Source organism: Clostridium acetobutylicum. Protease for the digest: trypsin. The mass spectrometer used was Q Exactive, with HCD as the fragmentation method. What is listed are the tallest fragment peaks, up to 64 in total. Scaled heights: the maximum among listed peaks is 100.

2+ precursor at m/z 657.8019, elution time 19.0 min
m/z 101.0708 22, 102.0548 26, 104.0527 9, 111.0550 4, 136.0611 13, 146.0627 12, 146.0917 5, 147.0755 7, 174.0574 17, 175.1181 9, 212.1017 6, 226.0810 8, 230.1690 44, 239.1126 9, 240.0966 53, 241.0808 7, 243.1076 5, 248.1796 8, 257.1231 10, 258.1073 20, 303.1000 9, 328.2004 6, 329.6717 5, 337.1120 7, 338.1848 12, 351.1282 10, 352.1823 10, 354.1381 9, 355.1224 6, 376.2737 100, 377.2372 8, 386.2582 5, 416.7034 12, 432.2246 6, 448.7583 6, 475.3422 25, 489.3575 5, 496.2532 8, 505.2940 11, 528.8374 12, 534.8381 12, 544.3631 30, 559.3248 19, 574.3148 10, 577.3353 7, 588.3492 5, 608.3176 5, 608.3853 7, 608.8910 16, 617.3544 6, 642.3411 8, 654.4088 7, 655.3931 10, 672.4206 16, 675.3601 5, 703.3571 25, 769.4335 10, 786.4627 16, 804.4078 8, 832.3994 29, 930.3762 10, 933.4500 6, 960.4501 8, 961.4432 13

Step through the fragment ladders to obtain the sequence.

Charge 2+ and m/z 657.8019 put the neutral mass of the precursor at 1313.589 Da.

From a start of water plus a proton (19.018), the y ions read from the C-terminal end:
y1 376.2737: +357.2559 = K(+229.16)
y2 475.3422: +99.0685 = V
y3 642.3411: +166.9989 = S(+79.97)
The last y ion falls 672.26 short of MH+, which corresponds to a stretch of undetermined residues

The b series is read from the N-terminus and starts from a proton (1.007):
b1 174.0574: +173.0501 = M with the terminal +42.01
b2 303.1000: +129.0426 = E

b 303.1000 plus y 642.3411 differs from the neutral mass plus two protons by 370.16 = a stretch of undetermined residues

From these steps alone: [+42.0106]-ME[370.16 Da]S[+79.9663]VK[+229.1629].

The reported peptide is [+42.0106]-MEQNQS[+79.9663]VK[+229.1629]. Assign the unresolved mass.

QNQ weighs 370.160, for the gap of 370.16.
Peptide mass: 1313.589 Da (calculated).

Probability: 0.99
Ion assignments:
376.2737	y(1)
230.1690	whole tag
544.3631	y(3)-H3PO4
102.0548	imm. E
475.3422	y(2)
101.0708	imm. Q
174.0574	b(1)
672.4206	y(4)-H3PO4
786.4627	y(5)-H3PO4
146.0627	a(1)
303.1000	b(2)
104.0527	imm. M
642.3411	y(3)